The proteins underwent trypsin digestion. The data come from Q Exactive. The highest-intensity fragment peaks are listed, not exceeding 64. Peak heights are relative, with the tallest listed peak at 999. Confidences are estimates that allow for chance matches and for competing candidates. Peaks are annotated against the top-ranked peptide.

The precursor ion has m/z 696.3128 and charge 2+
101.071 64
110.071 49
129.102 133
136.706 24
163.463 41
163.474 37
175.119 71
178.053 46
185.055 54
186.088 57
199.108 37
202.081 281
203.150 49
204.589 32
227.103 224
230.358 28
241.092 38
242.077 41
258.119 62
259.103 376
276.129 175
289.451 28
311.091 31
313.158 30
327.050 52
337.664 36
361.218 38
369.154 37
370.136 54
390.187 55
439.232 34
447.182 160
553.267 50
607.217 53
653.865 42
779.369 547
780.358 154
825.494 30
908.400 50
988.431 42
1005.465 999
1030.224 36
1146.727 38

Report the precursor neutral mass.
1390.611 Da, which is the difference m/z − 1.00728 multiplied by 2.

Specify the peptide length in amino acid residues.
12 residues in total.

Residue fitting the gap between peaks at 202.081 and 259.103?
The residue mass of glycine (G) is 57.021, which matches the gap of 57.022.

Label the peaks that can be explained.
175.12 is y1 +R, 439.23 is y3 +TY, 553.27 is y4 +N, 779.37 is y6 +PE, 390.19 is y6++, 908.40 is y7 +E, 1005.47 is y8 +P, 202.08 is b2 +SN, 259.10 is b3 +G, 988.43 is y8-NH3, 185.06 is b2-NH3, 241.09 is b3-H2O, 242.08 is b3-NH3, 369.15 is b4-H2O, 370.14 is b4-NH3, 186.09 is int GQ, 199.11 is int PE-CO, 227.10 is int PE, 101.07 is Q immonium

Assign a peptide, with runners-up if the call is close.
SNGQPEPENTYR (confidence 0.99)

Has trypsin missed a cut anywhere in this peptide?
No site was missed.